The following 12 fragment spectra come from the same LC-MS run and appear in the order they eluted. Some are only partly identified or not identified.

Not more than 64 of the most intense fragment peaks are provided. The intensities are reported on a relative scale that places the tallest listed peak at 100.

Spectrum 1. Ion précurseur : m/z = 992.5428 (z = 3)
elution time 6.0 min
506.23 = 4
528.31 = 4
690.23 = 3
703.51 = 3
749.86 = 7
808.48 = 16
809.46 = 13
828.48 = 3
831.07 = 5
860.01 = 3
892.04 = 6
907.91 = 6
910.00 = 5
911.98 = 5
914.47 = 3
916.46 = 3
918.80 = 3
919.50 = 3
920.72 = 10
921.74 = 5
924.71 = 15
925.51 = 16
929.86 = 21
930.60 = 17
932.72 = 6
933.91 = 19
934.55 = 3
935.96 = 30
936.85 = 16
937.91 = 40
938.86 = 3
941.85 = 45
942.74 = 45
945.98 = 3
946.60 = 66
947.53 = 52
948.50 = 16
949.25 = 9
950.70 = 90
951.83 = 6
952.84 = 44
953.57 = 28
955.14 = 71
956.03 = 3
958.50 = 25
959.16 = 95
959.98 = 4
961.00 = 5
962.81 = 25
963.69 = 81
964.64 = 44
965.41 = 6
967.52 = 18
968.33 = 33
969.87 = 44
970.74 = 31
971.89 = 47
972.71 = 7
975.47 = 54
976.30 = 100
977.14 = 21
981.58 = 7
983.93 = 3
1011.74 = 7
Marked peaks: no ion series assigned
Proposed sequence: no confident match
Measured neutral mass: 2974.607 Da

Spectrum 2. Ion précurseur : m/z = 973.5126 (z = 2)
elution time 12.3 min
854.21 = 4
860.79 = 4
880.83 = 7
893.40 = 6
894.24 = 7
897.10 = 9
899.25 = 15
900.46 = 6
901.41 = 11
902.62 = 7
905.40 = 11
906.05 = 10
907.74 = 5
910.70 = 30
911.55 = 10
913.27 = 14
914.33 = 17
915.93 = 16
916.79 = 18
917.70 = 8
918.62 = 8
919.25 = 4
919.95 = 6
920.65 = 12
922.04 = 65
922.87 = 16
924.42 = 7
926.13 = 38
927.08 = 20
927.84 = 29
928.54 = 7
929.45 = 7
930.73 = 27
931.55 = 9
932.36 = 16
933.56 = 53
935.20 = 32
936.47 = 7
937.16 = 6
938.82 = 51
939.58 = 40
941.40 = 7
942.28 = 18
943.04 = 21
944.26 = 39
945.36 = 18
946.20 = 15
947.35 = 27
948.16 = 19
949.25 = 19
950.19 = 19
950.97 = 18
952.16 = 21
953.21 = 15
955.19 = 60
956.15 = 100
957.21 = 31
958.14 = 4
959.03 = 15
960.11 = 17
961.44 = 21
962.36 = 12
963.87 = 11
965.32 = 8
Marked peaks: no ion series assigned
Proposed sequence: unassigned
Measured neutral mass: 1945.011 Da

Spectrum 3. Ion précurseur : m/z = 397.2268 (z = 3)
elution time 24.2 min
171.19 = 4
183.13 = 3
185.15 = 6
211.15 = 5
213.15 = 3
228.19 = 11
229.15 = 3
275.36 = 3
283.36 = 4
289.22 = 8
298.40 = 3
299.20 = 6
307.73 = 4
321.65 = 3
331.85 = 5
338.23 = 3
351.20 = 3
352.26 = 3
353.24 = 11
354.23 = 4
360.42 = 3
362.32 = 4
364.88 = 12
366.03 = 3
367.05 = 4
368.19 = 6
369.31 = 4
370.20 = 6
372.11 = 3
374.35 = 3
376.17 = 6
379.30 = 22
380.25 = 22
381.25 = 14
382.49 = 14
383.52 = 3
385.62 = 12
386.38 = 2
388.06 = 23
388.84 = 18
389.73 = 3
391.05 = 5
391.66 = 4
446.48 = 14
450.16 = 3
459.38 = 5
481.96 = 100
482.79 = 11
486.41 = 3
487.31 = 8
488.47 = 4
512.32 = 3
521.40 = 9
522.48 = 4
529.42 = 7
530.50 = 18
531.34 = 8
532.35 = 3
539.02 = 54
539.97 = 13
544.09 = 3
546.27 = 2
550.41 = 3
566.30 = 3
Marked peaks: no ion series assigned
Proposed sequence: unassigned
Measured neutral mass: 1188.659 Da

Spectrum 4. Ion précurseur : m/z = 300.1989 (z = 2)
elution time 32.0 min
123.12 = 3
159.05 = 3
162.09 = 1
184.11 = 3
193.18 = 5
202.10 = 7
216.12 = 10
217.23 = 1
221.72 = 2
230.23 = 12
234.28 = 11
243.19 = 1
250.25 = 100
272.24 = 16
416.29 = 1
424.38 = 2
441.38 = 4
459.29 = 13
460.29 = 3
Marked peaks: no ion series assigned
Proposed sequence: unidentified
Measured neutral mass: 598.383 Da

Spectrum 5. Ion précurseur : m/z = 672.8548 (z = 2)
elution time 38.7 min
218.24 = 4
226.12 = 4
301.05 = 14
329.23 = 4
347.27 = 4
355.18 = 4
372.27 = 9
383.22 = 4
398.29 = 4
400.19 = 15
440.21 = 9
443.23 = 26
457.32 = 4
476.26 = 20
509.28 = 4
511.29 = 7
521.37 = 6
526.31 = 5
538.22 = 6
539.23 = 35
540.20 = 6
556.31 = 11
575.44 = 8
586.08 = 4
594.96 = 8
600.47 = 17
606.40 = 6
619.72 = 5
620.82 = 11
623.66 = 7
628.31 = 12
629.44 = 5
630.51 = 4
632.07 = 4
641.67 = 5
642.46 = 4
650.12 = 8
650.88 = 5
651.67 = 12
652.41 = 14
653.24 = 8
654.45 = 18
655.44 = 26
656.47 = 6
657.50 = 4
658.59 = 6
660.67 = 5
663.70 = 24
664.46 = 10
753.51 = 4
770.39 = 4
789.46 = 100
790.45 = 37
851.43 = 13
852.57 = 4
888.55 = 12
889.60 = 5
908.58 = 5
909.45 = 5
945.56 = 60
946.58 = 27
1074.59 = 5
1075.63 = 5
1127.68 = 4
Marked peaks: no ion series assigned
Proposed sequence: unassigned
Measured neutral mass: 1343.695 Da

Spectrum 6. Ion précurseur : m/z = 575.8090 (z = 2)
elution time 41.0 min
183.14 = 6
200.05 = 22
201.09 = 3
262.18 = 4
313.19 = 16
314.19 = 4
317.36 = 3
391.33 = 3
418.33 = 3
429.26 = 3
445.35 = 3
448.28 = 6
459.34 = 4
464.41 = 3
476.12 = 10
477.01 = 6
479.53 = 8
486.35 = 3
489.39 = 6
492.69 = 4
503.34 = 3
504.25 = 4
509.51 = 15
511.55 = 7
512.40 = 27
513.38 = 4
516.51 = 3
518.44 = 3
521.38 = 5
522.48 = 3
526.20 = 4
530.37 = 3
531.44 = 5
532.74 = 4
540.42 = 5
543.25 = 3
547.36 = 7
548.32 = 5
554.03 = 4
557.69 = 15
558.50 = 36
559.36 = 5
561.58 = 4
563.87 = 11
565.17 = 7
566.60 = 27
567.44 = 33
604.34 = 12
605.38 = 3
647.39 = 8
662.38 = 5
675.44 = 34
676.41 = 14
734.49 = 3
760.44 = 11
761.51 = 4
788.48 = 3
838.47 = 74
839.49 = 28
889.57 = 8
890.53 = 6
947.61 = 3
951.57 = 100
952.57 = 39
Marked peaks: y3 +LGK at 317.36; y4 +T at 418.33; y5 +A at 489.39; y6 +D at 604.34; y7 +A at 675.44; y8 +Y at 838.47; y9 +L at 951.57; b2 +AQ at 200.05; b3 +L at 313.19; b5 +YA at 547.36; b6 +D at 662.38; b9 +ATL at 947.61; b2-NH3 at 183.14; b4-NH3 at 459.34; b5-NH3 at 530.37; a4 at 448.28; b4 or y9^2 at 476.12; parent-H2O^2 at 566.60; y6+i at 605.38; y7+i at 676.41; y8+i at 839.49; y9+i at 952.57
Proposed sequence: AQLYADATLGK - 99%
Calculated mass: 1149.6030 Da; Measured neutral mass: 1149.603 Da

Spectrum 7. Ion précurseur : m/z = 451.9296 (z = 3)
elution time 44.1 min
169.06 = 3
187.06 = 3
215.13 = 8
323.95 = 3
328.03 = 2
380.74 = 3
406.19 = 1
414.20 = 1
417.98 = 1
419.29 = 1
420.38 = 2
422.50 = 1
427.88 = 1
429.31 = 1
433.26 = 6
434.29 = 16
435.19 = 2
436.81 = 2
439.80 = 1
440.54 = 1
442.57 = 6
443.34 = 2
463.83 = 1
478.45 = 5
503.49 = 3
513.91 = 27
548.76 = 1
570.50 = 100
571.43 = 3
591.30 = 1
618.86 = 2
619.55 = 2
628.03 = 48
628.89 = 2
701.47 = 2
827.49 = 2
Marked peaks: y4 at 503.49; y8^2 at 478.45; y9^2 +A at 513.91; y10^2 +I at 570.50; y10^3 at 380.74; y11^2 +D at 628.03; b2 +VD at 215.13; a2 at 187.06
Proposed sequence: VDIAKPNLNIEK - 95%
Calculated mass: 1352.7664 Da; Measured neutral mass: 1352.767 Da

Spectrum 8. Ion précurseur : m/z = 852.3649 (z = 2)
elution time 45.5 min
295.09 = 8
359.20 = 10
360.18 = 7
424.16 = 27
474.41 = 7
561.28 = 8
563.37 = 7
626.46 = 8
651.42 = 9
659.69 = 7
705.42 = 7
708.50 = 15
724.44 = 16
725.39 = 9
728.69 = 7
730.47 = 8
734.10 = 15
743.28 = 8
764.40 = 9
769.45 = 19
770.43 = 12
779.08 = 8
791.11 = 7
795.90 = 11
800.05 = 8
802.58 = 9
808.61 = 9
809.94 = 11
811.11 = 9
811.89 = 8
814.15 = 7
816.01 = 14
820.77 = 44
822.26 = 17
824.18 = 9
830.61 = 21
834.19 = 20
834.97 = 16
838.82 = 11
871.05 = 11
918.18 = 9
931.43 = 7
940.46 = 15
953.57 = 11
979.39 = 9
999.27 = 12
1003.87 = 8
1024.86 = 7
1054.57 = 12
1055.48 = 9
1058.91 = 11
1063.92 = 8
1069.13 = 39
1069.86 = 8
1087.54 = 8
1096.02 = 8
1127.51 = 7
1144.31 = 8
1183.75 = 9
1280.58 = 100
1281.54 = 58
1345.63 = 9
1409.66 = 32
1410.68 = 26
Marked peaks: y3 +ALR at 359.20; y4 +D at 474.41; y5 +S at 561.28; y6 +Y at 724.44; y8 +SE at 940.46; y9 +N at 1054.57; y11 +PE at 1280.58; y12 +E at 1409.66; y12^2 at 705.42; y13^2 +M(+15.99) at 779.08; b2 +FM(+15.99) at 295.09; b3 +E at 424.16; b6 +PEN at 764.40; b11 at 1345.63; y6+i at 725.39; y9+i at 1055.48; y11+i at 1281.54; y12+i at 1410.68
Proposed sequence: FM(+15.99)EPENSEYSDALR - 99%
Calculated mass: 1702.7145 Da; Measured neutral mass: 1702.715 Da

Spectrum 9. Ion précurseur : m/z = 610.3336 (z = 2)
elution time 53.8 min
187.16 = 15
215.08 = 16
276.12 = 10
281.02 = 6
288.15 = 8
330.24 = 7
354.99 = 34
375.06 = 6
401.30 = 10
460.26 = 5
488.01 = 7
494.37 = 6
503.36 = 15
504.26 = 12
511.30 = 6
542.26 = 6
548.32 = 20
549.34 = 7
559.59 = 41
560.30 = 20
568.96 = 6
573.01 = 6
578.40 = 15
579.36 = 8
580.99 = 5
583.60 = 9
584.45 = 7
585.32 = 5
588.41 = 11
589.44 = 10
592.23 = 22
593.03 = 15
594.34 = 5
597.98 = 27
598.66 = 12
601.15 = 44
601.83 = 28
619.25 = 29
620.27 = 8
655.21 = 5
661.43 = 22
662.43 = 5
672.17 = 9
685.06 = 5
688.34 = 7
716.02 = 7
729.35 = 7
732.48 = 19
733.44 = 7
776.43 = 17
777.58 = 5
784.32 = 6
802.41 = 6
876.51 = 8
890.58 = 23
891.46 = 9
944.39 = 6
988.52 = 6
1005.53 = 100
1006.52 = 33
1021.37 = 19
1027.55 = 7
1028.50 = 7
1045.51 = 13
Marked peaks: y2 +IR at 288.15; y4 +TA at 460.26; y6 +VE at 688.34; y8 +ST at 876.51; y9 +E at 1005.53; y9^2 at 503.36; y10^2 +I at 559.59; b2 +TI at 215.08; b10 at 1045.51; y9-NH3 at 988.52; b10-H2O at 1027.55; a2 at 187.16; parent-H2O^2 at 601.15; y9+i at 1006.52
Proposed sequence: TIESTVETAIR - 80%
Measured neutral mass: 1218.653 Da

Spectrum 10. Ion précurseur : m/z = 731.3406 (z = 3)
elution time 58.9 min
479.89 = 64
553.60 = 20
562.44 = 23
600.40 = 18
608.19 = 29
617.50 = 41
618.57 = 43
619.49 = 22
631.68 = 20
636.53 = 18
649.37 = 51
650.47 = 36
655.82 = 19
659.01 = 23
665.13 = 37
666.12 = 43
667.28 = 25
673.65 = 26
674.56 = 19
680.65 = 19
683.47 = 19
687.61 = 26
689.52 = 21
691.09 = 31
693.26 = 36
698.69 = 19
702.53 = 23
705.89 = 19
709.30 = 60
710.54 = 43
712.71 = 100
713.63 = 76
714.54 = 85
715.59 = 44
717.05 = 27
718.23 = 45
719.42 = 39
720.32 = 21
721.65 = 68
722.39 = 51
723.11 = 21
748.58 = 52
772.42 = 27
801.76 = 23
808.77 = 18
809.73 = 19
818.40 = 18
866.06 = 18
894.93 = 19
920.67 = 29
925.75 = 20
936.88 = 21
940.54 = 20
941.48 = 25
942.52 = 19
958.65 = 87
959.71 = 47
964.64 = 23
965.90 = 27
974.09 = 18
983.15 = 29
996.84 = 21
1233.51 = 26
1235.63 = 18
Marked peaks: no ion series assigned
Proposed sequence: unknown
Measured neutral mass: 2191.000 Da

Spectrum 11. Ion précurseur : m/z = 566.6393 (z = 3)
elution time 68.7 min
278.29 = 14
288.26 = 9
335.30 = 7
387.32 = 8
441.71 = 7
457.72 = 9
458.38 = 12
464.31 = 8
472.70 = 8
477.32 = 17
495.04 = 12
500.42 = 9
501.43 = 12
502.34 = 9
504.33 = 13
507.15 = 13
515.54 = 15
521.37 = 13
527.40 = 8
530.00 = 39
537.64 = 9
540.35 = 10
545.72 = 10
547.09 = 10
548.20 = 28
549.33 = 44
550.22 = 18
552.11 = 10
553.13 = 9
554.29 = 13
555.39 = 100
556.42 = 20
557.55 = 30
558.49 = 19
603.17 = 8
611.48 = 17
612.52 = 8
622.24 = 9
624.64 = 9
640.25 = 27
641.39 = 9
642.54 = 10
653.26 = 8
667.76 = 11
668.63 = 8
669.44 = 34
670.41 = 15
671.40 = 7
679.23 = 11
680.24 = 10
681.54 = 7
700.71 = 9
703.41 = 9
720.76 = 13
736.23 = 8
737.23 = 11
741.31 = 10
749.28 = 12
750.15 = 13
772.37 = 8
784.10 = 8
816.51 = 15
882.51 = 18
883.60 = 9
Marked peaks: y2 +LR at 288.26; y3 +V at 387.32; y4 +A at 458.38; y5 +P at 555.39; y6 +N at 669.44; y6^2 at 335.30; y7 +F at 816.51; y9^2 +NQ at 530.00; y10^2 +Y at 611.48; b4 at 477.32; b7 +YNQ at 882.51; b7^2 at 441.71; b8^2 +F at 515.54; y5+i at 556.42; y6+i at 670.41; b7+i at 883.60
Proposed sequence: ISYLYNQFNPAVLR - 99%
Calculated mass: 1696.8937 Da; Measured neutral mass: 1696.896 Da

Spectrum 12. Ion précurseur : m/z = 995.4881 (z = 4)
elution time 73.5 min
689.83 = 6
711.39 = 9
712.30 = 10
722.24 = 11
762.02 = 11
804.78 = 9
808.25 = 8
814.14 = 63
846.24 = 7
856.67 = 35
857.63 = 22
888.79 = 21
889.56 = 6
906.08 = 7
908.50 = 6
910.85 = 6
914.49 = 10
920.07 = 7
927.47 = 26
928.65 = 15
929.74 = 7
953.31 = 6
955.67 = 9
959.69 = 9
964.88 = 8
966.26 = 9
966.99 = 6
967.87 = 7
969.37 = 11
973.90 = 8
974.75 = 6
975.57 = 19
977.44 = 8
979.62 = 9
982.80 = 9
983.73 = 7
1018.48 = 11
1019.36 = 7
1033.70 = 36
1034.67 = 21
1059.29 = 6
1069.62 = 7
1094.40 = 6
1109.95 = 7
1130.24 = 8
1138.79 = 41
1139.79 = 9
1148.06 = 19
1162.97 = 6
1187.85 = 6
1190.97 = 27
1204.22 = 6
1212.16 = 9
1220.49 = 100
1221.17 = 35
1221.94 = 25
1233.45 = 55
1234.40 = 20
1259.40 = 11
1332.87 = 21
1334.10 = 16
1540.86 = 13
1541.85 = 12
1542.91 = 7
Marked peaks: no ion series assigned
Proposed sequence: unidentified
Measured neutral mass: 3977.923 Da

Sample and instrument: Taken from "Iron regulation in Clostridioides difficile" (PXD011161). The sample is from Clostridioides difficile 050-P50-2011. Experimental condition: material: cells (cytoplasmic proteome); genotype: wild type; treatment: low iron; dose: 0.2 µM iron; time: exponential growth phase; medium: Clostridium difficile minimal medium (CDMM). The protease used was trypsin. Tandem mass spectra were obtained on LTQ Orbitrap Elite by means of CID fragmentation. Fragment masses are of low resolution, good to about 0.5 m/z.